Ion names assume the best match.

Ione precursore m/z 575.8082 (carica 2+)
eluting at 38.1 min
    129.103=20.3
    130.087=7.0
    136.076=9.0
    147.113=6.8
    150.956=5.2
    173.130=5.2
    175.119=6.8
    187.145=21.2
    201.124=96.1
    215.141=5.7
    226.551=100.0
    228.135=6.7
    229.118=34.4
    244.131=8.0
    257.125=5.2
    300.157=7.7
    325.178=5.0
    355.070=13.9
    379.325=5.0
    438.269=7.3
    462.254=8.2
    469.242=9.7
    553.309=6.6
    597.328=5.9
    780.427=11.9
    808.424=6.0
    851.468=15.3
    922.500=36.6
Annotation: y(1)-H2O+ = 129.103; y(1)-NH3+ = 130.087; imm(Y) = 136.076; y(1)+ = 147.113; a(2)+ = 201.124; int. NL = 228.135; b(2)+ = 229.118; int. DK = 244.131; int. AAN = 257.125; b(3)+ = 300.157; y(5)-NH3++ = 325.178; y(3)+ = 438.269; y(6)+ = 780.427; y(7)+ = 851.468; y(8)+ = 922.500
Shortlist: {"DIAANLDKYK": "high, 99%"}
PTMs: none; Molecular formula: C51H83N13O17; Mass error: -1.0 ppm; Intensity explained: 58%; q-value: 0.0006; From protein: Multifunctional fusion protein (FOMPIDRAFT_1060130, S8E819); Protein positions: 281-290; Precursor neutral mass: 1149.602 Da

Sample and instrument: The biological source of the sample is Fomitopsis pinicola. The protease used was trypsin. Data acquired on Orbitrap Exploris 480.